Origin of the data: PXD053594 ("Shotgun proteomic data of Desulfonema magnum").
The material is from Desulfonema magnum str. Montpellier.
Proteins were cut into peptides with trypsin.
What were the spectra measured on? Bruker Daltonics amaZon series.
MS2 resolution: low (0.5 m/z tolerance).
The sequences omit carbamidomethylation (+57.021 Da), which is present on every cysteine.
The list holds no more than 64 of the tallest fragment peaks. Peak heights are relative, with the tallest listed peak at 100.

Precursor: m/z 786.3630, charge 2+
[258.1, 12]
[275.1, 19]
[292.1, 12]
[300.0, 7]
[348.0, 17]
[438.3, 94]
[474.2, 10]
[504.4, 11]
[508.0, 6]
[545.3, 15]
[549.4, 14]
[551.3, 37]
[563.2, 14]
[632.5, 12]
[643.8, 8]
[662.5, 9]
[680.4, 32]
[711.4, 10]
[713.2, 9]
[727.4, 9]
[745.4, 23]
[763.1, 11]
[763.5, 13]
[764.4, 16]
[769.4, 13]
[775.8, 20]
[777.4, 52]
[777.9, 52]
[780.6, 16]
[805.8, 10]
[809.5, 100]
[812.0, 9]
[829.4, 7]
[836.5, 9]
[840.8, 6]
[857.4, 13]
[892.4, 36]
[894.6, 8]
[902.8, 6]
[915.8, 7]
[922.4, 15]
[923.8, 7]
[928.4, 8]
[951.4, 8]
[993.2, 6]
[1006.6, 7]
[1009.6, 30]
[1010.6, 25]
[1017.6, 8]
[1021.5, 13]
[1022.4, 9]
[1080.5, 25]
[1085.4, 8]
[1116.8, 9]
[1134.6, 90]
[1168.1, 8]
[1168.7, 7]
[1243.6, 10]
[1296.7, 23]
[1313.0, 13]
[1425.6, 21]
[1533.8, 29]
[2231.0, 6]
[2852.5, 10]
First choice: AGFESASLEELYQK (confident)
Molecular formula: C70H106N16O25 | Error: -25.5 ppm | Intensity explained: 60% | Cleavages seen: 10 of 13 | Protein match: D-3-phosphoglycerate dehydrogenase (serA2, A0A975GS90) | Position in protein: 181-194 | Organism: Desulfonema magnum | Precursor neutral mass: 1570.711 Da
Identified fragments: 258.1 is b3-18 or y2-17, 275.1 is y2, 438.3 is y3, 474.2 is b5-18, 545.3 is b6-18, 551.3 is y4, 563.2 is b6, 632.5 is b7-18, 662.5 is y5-18, 680.4 is y5, 745.4 is b8-18, 763.5 is b8, 777.4 is precursor-18^2+, 809.5 is y6, 892.4 is b9, 922.4 is y7, 1009.6 is y8, 1021.5 is b10, 1022.4 is b10 M+1, 1080.5 is y9, 1134.6 is b11, 1296.7 is y11, 1425.6 is b13